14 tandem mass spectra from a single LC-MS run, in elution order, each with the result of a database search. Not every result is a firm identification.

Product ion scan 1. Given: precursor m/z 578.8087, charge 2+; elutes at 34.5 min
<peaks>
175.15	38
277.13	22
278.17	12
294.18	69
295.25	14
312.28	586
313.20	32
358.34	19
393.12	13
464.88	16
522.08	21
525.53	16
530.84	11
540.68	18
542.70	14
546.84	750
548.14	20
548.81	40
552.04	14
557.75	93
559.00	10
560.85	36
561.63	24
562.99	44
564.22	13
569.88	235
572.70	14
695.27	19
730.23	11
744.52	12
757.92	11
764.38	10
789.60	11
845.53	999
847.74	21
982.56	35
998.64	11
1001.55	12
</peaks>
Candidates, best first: {"(+229.16)-QQMIDHR": "70%"}
Peak annotations:
<peaks>
175.15	38 y1
277.13	22 n/a
278.17	12 n/a
294.18	69 y2-H2O
295.25	14 n/a
312.28	586 y2
313.20	32 n/a
358.34	19 n/a
393.12	13 n/a
464.88	16 n/a
522.08	21 n/a
525.53	16 n/a
530.84	11 n/a
540.68	18 n/a
542.70	14 n/a
546.84	750 n/a
548.14	20 n/a
548.81	40 n/a
552.04	14 n/a
557.75	93 n/a
559.00	10 n/a
560.85	36 n/a
561.63	24 n/a
562.99	44 n/a
564.22	13 n/a
569.88	235 precursor-H2O 2+
572.70	14 n/a
695.27	19 n/a
730.23	11 n/a
744.52	12 n/a
757.92	11 n/a
764.38	10 n/a
789.60	11 n/a
845.53	999 b5
847.74	21 n/a
982.56	35 b6
998.64	11 n/a
1001.55	12 n/a
</peaks>

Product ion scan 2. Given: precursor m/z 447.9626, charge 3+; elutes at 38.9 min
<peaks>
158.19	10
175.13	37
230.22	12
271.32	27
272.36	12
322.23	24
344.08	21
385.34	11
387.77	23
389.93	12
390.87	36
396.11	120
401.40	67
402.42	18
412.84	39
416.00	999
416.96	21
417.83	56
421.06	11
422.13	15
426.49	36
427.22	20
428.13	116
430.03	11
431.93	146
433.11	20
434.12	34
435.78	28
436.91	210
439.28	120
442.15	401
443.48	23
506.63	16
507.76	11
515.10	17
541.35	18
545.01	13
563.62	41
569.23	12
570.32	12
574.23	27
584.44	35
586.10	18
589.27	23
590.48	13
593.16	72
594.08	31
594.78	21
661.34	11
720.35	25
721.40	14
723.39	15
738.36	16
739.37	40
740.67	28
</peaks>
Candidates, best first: {"(+229.16)-VK(+229.16)DRPLR": "60%"}
Peak annotations:
<peaks>
158.19	10 n/a
175.13	37 y1
230.22	12 n/a
271.32	27 n/a
272.36	12 n/a
322.23	24 n/a
344.08	21 n/a
385.34	11 n/a
387.77	23 n/a
389.93	12 n/a
390.87	36 n/a
396.11	120 n/a
401.40	67 b3 2+
402.42	18 n/a
412.84	39 n/a
416.00	999 n/a
416.96	21 n/a
417.83	56 n/a
421.06	11 n/a
422.13	15 n/a
426.49	36 n/a
427.22	20 n/a
428.13	116 n/a
430.03	11 n/a
431.93	146 n/a
433.11	20 n/a
434.12	34 n/a
435.78	28 n/a
436.91	210 n/a
439.28	120 n/a
442.15	401 precursor-H2O 3+
443.48	23 n/a
506.63	16 n/a
507.76	11 n/a
515.10	17 n/a
541.35	18 n/a
545.01	13 n/a
563.62	41 n/a
569.23	12 n/a
570.32	12 n/a
574.23	27 n/a
584.44	35 b6 2+
586.10	18 n/a
589.27	23 n/a
590.48	13 n/a
593.16	72 n/a
594.08	31 n/a
594.78	21 n/a
661.34	11 n/a
720.35	25 n/a
721.40	14 n/a
723.39	15 n/a
738.36	16 n/a
739.37	40 n/a
740.67	28 n/a
</peaks>

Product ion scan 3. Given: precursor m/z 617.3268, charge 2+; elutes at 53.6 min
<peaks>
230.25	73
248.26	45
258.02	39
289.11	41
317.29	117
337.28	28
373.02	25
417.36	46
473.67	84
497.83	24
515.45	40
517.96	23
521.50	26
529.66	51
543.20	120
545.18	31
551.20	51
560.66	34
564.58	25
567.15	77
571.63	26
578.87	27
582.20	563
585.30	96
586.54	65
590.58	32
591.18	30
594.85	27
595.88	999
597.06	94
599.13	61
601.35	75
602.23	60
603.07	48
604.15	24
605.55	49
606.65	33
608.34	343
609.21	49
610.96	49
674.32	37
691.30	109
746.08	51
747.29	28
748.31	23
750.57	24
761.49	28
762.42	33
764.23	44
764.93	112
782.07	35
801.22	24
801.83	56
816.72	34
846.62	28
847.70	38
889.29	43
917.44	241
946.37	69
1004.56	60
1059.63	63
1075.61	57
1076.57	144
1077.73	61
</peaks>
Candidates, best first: {"(+229.16)-SPEMSQGIR": "90%"}
PTMs: a TMT 6/10/11-plex tag on the N-terminus | Error: +0.4 ppm | Matched intensity: 23% | Order not shown by the fragments: P2-E3, M4-S5
Peak annotations:
<peaks>
230.25	73 n/a
248.26	45 n/a
258.02	39 n/a
289.11	41 a1
317.29	117 b1
337.28	28 n/a
373.02	25 n/a
417.36	46 n/a
473.67	84 n/a
497.83	24 n/a
515.45	40 n/a
517.96	23 n/a
521.50	26 n/a
529.66	51 n/a
543.20	120 b3
545.18	31 n/a
551.20	51 n/a
560.66	34 n/a
564.58	25 n/a
567.15	77 n/a
571.63	26 n/a
578.87	27 n/a
582.20	563 n/a
585.30	96 n/a
586.54	65 n/a
590.58	32 n/a
591.18	30 n/a
594.85	27 n/a
595.88	999 n/a
597.06	94 n/a
599.13	61 n/a
601.35	75 n/a
602.23	60 n/a
603.07	48 n/a
604.15	24 n/a
605.55	49 n/a
606.65	33 n/a
608.34	343 precursor-H2O 2+
609.21	49 n/a
610.96	49 n/a
674.32	37 n/a
691.30	109 y6
746.08	51 n/a
747.29	28 n/a
748.31	23 n/a
750.57	24 n/a
761.49	28 b5
762.42	33 n/a
764.23	44 n/a
764.93	112 n/a
782.07	35 n/a
801.22	24 n/a
801.83	56 n/a
816.72	34 n/a
846.62	28 n/a
847.70	38 n/a
889.29	43 b6
917.44	241 y8
946.37	69 b7
1004.56	60 n/a
1059.63	63 b8
1075.61	57 n/a
1076.57	144 n/a
1077.73	61 n/a
</peaks>

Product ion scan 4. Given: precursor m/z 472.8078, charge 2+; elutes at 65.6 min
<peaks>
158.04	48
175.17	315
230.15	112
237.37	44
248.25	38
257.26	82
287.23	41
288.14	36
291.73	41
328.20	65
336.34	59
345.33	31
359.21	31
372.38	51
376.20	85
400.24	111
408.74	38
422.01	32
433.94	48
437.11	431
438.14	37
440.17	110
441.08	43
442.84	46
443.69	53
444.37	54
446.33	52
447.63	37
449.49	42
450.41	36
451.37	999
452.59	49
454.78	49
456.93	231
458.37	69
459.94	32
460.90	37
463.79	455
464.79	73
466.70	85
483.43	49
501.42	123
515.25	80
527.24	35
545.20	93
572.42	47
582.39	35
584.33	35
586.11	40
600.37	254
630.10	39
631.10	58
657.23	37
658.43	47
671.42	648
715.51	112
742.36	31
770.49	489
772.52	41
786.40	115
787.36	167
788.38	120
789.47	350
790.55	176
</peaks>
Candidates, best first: {"(+229.16)-GLTVAVR": "90%"}
PTMs: a TMT 6/10/11-plex tag on the N-terminus | Error: -0.7 ppm | Matched intensity: 38% | Order not shown by the fragments: none
Peak annotations:
<peaks>
158.04	48 y1-NH3
175.17	315 y1
230.15	112 n/a
237.37	44 n/a
248.25	38 n/a
257.26	82 n/a
287.23	41 b1
288.14	36 n/a
291.73	41 n/a
328.20	65 y3-NH3
336.34	59 n/a
345.33	31 y3
359.21	31 n/a
372.38	51 n/a
376.20	85 n/a
400.24	111 b2
408.74	38 n/a
422.01	32 n/a
433.94	48 n/a
437.11	431 n/a
438.14	37 n/a
440.17	110 n/a
441.08	43 n/a
442.84	46 n/a
443.69	53 n/a
444.37	54 y4
446.33	52 n/a
447.63	37 n/a
449.49	42 n/a
450.41	36 n/a
451.37	999 n/a
452.59	49 n/a
454.78	49 n/a
456.93	231 n/a
458.37	69 n/a
459.94	32 n/a
460.90	37 n/a
463.79	455 precursor-H2O 2+
464.79	73 n/a
466.70	85 n/a
483.43	49 n/a
501.42	123 b3
515.25	80 n/a
527.24	35 y5-H2O
545.20	93 y5
572.42	47 a4
582.39	35 b4-H2O
584.33	35 n/a
586.11	40 n/a
600.37	254 b4
630.10	39 n/a
631.10	58 n/a
657.23	37 n/a
658.43	47 y6
671.42	648 b5
715.51	112 n/a
742.36	31 n/a
770.49	489 b6
772.52	41 n/a
786.40	115 n/a
787.36	167 n/a
788.38	120 n/a
789.47	350 n/a
790.55	176 n/a
</peaks>

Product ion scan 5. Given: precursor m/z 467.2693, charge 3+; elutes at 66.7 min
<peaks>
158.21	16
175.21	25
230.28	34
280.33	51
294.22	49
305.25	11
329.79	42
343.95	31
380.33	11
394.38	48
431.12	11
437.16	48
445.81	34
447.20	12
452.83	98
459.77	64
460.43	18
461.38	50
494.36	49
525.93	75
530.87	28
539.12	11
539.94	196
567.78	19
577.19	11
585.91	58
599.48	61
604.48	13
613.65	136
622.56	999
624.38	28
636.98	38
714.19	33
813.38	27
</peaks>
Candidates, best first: {"(+229.16)-K(+229.16)VTMC(+57.02)FR": "95%"}
PTMs: a TMT 6/10/11-plex tag on the N-terminus, a TMT 6/10/11-plex tag on K1 and carbamidomethylation on C5 | Error: -1.5 ppm | Matched intensity: 28% | Order not shown by the fragments: none
Peak annotations:
<peaks>
158.21	16 n/a
175.21	25 y1
230.28	34 n/a
280.33	51 n/a
294.22	49 b1 2+
305.25	11 n/a
329.79	42 n/a
343.95	31 b2 2+
380.33	11 n/a
394.38	48 b3 2+
431.12	11 n/a
437.16	48 n/a
445.81	34 n/a
447.20	12 n/a
452.83	98 n/a
459.77	64 b4 2+
460.43	18 n/a
461.38	50 precursor-H2O 3+
494.36	49 n/a
525.93	75 n/a
530.87	28 b5-H2O 2+
539.12	11 n/a
539.94	196 b5 2+
567.78	19 n/a
577.19	11 n/a
585.91	58 n/a
599.48	61 n/a
604.48	13 n/a
613.65	136 b6 2+
622.56	999 n/a
624.38	28 n/a
636.98	38 n/a
714.19	33 y5
813.38	27 y6
</peaks>

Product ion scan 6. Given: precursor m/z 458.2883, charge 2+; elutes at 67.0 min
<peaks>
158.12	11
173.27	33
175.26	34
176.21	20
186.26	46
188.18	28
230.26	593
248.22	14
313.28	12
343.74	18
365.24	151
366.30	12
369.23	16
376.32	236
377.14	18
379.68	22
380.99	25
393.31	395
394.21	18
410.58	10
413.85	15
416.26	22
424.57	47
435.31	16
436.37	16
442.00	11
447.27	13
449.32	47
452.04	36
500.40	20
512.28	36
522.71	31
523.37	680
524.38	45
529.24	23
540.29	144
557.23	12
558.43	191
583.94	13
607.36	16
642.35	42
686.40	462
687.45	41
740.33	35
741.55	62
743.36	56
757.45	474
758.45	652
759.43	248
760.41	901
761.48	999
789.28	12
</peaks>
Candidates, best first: not identified

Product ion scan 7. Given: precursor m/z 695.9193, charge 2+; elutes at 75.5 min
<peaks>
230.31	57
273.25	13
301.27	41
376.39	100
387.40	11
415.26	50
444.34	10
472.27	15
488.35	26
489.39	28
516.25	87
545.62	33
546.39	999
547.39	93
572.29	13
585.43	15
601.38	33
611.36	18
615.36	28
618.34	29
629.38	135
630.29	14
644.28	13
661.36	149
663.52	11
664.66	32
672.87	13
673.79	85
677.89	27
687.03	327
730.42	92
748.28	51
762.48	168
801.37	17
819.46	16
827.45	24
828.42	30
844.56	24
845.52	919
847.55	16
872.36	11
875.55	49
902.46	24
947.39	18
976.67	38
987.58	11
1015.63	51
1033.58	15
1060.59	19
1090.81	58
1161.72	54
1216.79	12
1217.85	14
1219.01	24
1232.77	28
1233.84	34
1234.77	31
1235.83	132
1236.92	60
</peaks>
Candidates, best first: {"(+229.16)-SGAVSVDGLK(+229.16)": "75%"}
Peak annotations:
<peaks>
230.31	57 n/a
273.25	13 n/a
301.27	41 n/a
376.39	100 y1
387.40	11 n/a
415.26	50 y6-H2O 2+
444.34	10 n/a
472.27	15 n/a
488.35	26 n/a
489.39	28 y2
516.25	87 a4
545.62	33 n/a
546.39	999 y3
547.39	93 y3 iso1
572.29	13 n/a
585.43	15 n/a
601.38	33 n/a
611.36	18 n/a
615.36	28 n/a
618.34	29 n/a
629.38	135 n/a
630.29	14 n/a
644.28	13 n/a
661.36	149 y4
663.52	11 n/a
664.66	32 n/a
672.87	13 n/a
673.79	85 n/a
677.89	27 n/a
687.03	327 precursor-H2O 2+
730.42	92 b6
748.28	51 n/a
762.48	168 n/a
801.37	17 n/a
819.46	16 n/a
827.45	24 b7-H2O
828.42	30 b7-NH3
844.56	24 n/a
845.52	919 b7
847.55	16 n/a
872.36	11 n/a
875.55	49 n/a
902.46	24 b8
947.39	18 n/a
976.67	38 n/a
987.58	11 n/a
1015.63	51 b9
1033.58	15 n/a
1060.59	19 n/a
1090.81	58 n/a
1161.72	54 n/a
1216.79	12 n/a
1217.85	14 n/a
1219.01	24 n/a
1232.77	28 n/a
1233.84	34 n/a
1234.77	31 n/a
1235.83	132 n/a
1236.92	60 n/a
</peaks>

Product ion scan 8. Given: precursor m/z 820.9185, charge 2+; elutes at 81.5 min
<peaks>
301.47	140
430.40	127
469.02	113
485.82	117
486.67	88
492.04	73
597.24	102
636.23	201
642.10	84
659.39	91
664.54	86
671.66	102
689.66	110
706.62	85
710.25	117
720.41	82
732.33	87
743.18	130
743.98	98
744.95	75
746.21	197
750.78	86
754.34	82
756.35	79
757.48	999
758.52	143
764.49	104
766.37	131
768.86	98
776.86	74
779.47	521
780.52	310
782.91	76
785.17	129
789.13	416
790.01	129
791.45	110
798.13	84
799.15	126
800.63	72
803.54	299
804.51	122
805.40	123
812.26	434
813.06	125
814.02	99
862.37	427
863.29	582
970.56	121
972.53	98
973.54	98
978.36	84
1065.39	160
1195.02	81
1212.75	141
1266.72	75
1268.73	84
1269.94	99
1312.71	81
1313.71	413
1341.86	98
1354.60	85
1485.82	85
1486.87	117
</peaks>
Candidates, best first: {"(+229.16)-VTFSDGC(+57.02)SQAALR": "45%"}
Peak annotations:
<peaks>
301.47	140 a1
430.40	127 y4 or b2
469.02	113 n/a
485.82	117 n/a
486.67	88 n/a
492.04	73 n/a
597.24	102 n/a
636.23	201 n/a
642.10	84 n/a
659.39	91 n/a
664.54	86 b4
671.66	102 n/a
689.66	110 n/a
706.62	85 n/a
710.25	117 n/a
720.41	82 n/a
732.33	87 n/a
743.18	130 n/a
743.98	98 n/a
744.95	75 n/a
746.21	197 n/a
750.78	86 n/a
754.34	82 n/a
756.35	79 n/a
757.48	999 n/a
758.52	143 n/a
764.49	104 n/a
766.37	131 n/a
768.86	98 n/a
776.86	74 n/a
779.47	521 b5
780.52	310 b5 iso1
782.91	76 n/a
785.17	129 n/a
789.13	416 n/a
790.01	129 n/a
791.45	110 n/a
798.13	84 n/a
799.15	126 n/a
800.63	72 n/a
803.54	299 n/a
804.51	122 n/a
805.40	123 y7
812.26	434 precursor-H2O 2+
813.06	125 n/a
814.02	99 n/a
862.37	427 y8
863.29	582 n/a
970.56	121 n/a
972.53	98 n/a
973.54	98 n/a
978.36	84 b7-H2O
1065.39	160 b8-H2O
1195.02	81 n/a
1212.75	141 n/a
1266.72	75 n/a
1268.73	84 n/a
1269.94	99 n/a
1312.71	81 y12
1313.71	413 n/a
1341.86	98 n/a
1354.60	85 n/a
1485.82	85 n/a
1486.87	117 n/a
</peaks>

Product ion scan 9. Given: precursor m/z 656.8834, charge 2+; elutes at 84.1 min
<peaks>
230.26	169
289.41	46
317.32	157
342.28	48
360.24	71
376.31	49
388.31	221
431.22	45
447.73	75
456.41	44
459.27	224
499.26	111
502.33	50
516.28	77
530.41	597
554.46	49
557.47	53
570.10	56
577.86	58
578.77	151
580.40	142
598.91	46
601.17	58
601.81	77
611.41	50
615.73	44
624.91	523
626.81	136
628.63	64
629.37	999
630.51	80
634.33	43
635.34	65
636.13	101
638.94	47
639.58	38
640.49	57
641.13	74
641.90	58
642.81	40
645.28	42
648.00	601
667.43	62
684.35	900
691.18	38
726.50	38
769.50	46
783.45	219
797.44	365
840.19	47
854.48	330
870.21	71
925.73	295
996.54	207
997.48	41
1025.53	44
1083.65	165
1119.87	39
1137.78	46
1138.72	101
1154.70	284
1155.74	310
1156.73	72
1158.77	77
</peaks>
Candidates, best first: {"(+229.16)-SAAAVPAPMLR": "99%"}
PTMs: a TMT 6/10/11-plex tag on the N-terminus | Error: -1.0 ppm | Matched intensity: 59% | Order not shown by the fragments: P8-M9
Peak annotations:
<peaks>
230.26	169 n/a
289.41	46 n/a
317.32	157 b1
342.28	48 n/a
360.24	71 a2
376.31	49 n/a
388.31	221 b2
431.22	45 a3
447.73	75 n/a
456.41	44 n/a
459.27	224 b3
499.26	111 y4-NH3 or y10 2+
502.33	50 a4
516.28	77 y4
530.41	597 b4
554.46	49 n/a
557.47	53 n/a
570.10	56 n/a
577.86	58 n/a
578.77	151 n/a
580.40	142 n/a
598.91	46 n/a
601.17	58 n/a
601.81	77 n/a
611.41	50 b5-H2O
615.73	44 n/a
624.91	523 n/a
626.81	136 n/a
628.63	64 n/a
629.37	999 b5
630.51	80 b5 iso1
634.33	43 n/a
635.34	65 n/a
636.13	101 n/a
638.94	47 n/a
639.58	38 n/a
640.49	57 n/a
641.13	74 n/a
641.90	58 n/a
642.81	40 n/a
645.28	42 n/a
648.00	601 precursor-H2O 2+
667.43	62 y6-NH3
684.35	900 y6
691.18	38 n/a
726.50	38 b6
769.50	46 a7
783.45	219 y7
797.44	365 b7
840.19	47 n/a
854.48	330 y8
870.21	71 n/a
925.73	295 n/a
996.54	207 y10
997.48	41 y10 iso1
1025.53	44 b9
1083.65	165 n/a
1119.87	39 n/a
1137.78	46 n/a
1138.72	101 b10
1154.70	284 n/a
1155.74	310 n/a
1156.73	72 n/a
1158.77	77 n/a
</peaks>

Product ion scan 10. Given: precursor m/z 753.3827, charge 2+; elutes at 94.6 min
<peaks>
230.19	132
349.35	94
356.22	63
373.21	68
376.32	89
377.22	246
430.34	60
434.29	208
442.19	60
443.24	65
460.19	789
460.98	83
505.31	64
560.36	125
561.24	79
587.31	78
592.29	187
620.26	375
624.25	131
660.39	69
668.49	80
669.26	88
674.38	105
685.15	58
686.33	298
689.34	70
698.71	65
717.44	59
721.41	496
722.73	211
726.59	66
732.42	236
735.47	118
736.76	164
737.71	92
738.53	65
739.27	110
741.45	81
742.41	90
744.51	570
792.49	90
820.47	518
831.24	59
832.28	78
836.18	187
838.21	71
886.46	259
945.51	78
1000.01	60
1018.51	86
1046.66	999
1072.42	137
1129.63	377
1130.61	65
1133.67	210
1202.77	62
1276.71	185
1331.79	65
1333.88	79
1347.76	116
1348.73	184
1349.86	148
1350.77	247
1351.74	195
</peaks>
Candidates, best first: {"(+229.16)-FGWEAPESPTR": "90%"}
PTMs: a TMT 6/10/11-plex tag on the N-terminus | Error: -0.3 ppm | Matched intensity: 61% | Order not shown by the fragments: E4-A5, P6-E7, P9-T10
Peak annotations:
<peaks>
230.19	132 n/a
349.35	94 a1
356.22	63 y3-NH3
373.21	68 y3
376.32	89 n/a
377.22	246 b1
430.34	60 n/a
434.29	208 b2
442.19	60 y4-H2O
443.24	65 y4-NH3
460.19	789 y4
460.98	83 n/a
505.31	64 n/a
560.36	125 n/a
561.24	79 n/a
587.31	78 n/a
592.29	187 a3
620.26	375 b3
624.25	131 n/a
660.39	69 n/a
668.49	80 y6-H2O
669.26	88 y6-NH3
674.38	105 n/a
685.15	58 n/a
686.33	298 y6
689.34	70 n/a
698.71	65 n/a
717.44	59 n/a
721.41	496 a4
722.73	211 n/a
726.59	66 n/a
732.42	236 n/a
735.47	118 n/a
736.76	164 n/a
737.71	92 n/a
738.53	65 n/a
739.27	110 n/a
741.45	81 n/a
742.41	90 n/a
744.51	570 precursor-H2O 2+
792.49	90 a5
820.47	518 b5
831.24	59 n/a
832.28	78 n/a
836.18	187 n/a
838.21	71 n/a
886.46	259 y8
945.51	78 n/a
1000.01	60 n/a
1018.51	86 a7
1046.66	999 b7
1072.42	137 y9
1129.63	377 y10
1130.61	65 y10 iso1
1133.67	210 b8
1202.77	62 a9
1276.71	185 n/a
1331.79	65 b10
1333.88	79 n/a
1347.76	116 n/a
1348.73	184 n/a
1349.86	148 n/a
1350.77	247 n/a
1351.74	195 n/a
</peaks>

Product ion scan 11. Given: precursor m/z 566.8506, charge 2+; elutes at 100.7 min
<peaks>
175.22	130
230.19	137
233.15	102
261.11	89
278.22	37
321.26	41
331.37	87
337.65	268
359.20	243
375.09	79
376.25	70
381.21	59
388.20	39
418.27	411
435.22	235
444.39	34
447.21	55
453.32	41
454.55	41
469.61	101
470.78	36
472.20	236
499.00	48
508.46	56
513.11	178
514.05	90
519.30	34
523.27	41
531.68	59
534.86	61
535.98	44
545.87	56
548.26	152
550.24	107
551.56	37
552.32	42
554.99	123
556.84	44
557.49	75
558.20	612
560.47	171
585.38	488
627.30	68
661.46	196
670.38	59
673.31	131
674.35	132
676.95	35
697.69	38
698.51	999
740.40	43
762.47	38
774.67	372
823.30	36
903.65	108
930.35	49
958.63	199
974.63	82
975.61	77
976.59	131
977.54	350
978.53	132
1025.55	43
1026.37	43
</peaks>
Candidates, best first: {"(+229.16)-ELLIPYR": "75%"}
Peak annotations:
<peaks>
175.22	130 y1
230.19	137 n/a
233.15	102 n/a
261.11	89 n/a
278.22	37 n/a
321.26	41 y2-NH3
331.37	87 y5 2+ or a1
337.65	268 n/a
359.20	243 b1
375.09	79 n/a
376.25	70 n/a
381.21	59 n/a
388.20	39 n/a
418.27	411 y3-NH3
435.22	235 y3
444.39	34 a2
447.21	55 n/a
453.32	41 n/a
454.55	41 n/a
469.61	101 n/a
470.78	36 n/a
472.20	236 b2
499.00	48 n/a
508.46	56 n/a
513.11	178 n/a
514.05	90 n/a
519.30	34 n/a
523.27	41 n/a
531.68	59 n/a
534.86	61 n/a
535.98	44 n/a
545.87	56 n/a
548.26	152 y4
550.24	107 n/a
551.56	37 n/a
552.32	42 n/a
554.99	123 n/a
556.84	44 n/a
557.49	75 a3
558.20	612 precursor-H2O 2+
560.47	171 n/a
585.38	488 b3
627.30	68 n/a
661.46	196 y5
670.38	59 n/a
673.31	131 n/a
674.35	132 n/a
676.95	35 n/a
697.69	38 n/a
698.51	999 b4
740.40	43 n/a
762.47	38 n/a
774.67	372 y6
823.30	36 n/a
903.65	108 n/a
930.35	49 n/a
958.63	199 b6
974.63	82 n/a
975.61	77 n/a
976.59	131 n/a
977.54	350 n/a
978.53	132 n/a
1025.55	43 n/a
1026.37	43 n/a
</peaks>

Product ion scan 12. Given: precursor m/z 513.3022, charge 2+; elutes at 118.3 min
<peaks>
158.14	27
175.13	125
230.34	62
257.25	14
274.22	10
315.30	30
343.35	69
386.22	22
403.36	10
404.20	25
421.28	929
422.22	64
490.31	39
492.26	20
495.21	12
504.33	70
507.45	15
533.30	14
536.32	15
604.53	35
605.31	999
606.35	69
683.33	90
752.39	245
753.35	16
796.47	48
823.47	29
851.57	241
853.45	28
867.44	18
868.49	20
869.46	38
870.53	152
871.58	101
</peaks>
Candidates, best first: not identified

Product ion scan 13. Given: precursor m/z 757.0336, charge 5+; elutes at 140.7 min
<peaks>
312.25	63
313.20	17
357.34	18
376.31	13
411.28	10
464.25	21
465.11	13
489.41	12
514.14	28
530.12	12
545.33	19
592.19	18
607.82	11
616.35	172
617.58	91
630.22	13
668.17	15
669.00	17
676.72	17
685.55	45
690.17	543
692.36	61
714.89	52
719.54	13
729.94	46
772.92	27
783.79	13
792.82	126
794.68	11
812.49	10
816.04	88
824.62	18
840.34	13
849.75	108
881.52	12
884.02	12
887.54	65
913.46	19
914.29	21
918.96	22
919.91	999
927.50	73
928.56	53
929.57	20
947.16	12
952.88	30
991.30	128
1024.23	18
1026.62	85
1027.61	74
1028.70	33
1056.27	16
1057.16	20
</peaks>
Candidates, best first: {"(+229.16)-TDVAPVDVPLTEELADDLAHVK(+229.16)PASHLLK(+229.16)": "90%"}
PTMs: a TMT 6/10/11-plex tag on the N-terminus, a TMT 6/10/11-plex tag on K22 and a TMT 6/10/11-plex tag on K29 | Error: +0.9 ppm | Matched intensity: 11% | Order not shown by the fragments: T1-A4, P5-D7, P9-K29
Peak annotations:
<peaks>
312.25	63 n/a
313.20	17 n/a
357.34	18 n/a
376.31	13 n/a
411.28	10 n/a
464.25	21 n/a
465.11	13 n/a
489.41	12 n/a
514.14	28 n/a
530.12	12 n/a
545.33	19 n/a
592.19	18 n/a
607.82	11 n/a
616.35	172 b4
617.58	91 n/a
630.22	13 n/a
668.17	15 n/a
669.00	17 n/a
676.72	17 n/a
685.55	45 n/a
690.17	543 n/a
692.36	61 n/a
714.89	52 n/a
719.54	13 n/a
729.94	46 n/a
772.92	27 n/a
783.79	13 n/a
792.82	126 n/a
794.68	11 n/a
812.49	10 n/a
816.04	88 n/a
824.62	18 n/a
840.34	13 n/a
849.75	108 n/a
881.52	12 n/a
884.02	12 n/a
887.54	65 n/a
913.46	19 n/a
914.29	21 n/a
918.96	22 n/a
919.91	999 n/a
927.50	73 b7
928.56	53 b7 iso1
929.57	20 n/a
947.16	12 n/a
952.88	30 n/a
991.30	128 n/a
1024.23	18 n/a
1026.62	85 b8
1027.61	74 n/a
1028.70	33 n/a
1056.27	16 n/a
1057.16	20 n/a
</peaks>

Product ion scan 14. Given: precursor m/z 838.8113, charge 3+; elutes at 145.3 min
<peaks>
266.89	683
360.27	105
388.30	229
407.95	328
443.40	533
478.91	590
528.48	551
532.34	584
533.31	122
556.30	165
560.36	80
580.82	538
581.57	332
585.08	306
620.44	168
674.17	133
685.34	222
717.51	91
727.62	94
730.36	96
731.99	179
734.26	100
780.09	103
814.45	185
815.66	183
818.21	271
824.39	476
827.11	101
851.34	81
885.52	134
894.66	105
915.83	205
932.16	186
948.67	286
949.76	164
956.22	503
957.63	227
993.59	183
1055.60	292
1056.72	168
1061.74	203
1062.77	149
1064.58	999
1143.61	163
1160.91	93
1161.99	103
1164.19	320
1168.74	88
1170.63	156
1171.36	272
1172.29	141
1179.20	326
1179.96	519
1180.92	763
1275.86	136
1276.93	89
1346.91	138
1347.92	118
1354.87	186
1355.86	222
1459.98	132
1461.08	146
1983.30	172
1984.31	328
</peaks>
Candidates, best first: unassigned

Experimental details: The sample under study is from Paratrimastix pyriformis. Sample conditions: material: cells; tmt channels: differential centrifugation subcellular fractions (LOPIT). The digestion used trypsin. Instrument used: Orbitrap Fusion. Fragmentation used: CID. Fragment tolerance: 0.5 m/z.